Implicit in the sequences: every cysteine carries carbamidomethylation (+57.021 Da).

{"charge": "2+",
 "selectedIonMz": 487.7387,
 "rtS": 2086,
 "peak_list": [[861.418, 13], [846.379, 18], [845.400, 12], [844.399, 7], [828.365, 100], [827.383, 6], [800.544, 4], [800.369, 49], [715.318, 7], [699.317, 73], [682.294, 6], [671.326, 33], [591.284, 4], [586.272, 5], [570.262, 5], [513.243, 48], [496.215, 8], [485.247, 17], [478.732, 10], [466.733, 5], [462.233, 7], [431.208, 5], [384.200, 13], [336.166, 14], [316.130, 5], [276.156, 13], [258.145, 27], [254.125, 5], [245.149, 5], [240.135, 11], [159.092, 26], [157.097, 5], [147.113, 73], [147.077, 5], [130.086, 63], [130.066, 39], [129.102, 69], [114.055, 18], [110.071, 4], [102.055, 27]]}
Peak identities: y1 at 147.11 | y2 at 276.16 | y3 at 462.23 | y4 at 591.28 | y6 at 861.42 | b1 at 114.06 | b3 at 384.20 | b4 at 513.24 | b5 at 699.32 | b6 at 828.37 | y1-H2O at 129.10 | y1-NH3 at 130.09 | y2-H2O at 258.15 | y6-NH3 at 844.40 | b4-NH3 at 496.22 | b5-NH3 at 682.29 | a4 at 485.25 | a5 at 671.33 | a6 at 800.37 | p-H2O²⁺ at 478.73 | internal-EW at 316.13 | internal-NREW at 586.27 | E immonium at 102.06 | W immonium at 159.09
ID: (ac)-ANREWEK (0.99)
Chemical formula: C42H63N13O14; Precursor error: +1.1 ppm; Intensity explained: 83%; Bond coverage: 5 of 6; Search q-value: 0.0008; Species: Ramazzottius varieornatus; Residues the ladder does not order: N2-R3

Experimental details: The study covers Ramazzottius varieornatus and Hypsibius exemplaris. Sample conditions: material: storage cells; treatment: starved 48 h. Protein cleavage by trypsin. Recorded with HCD fragmentation (instrument: Orbitrap Exploris 480).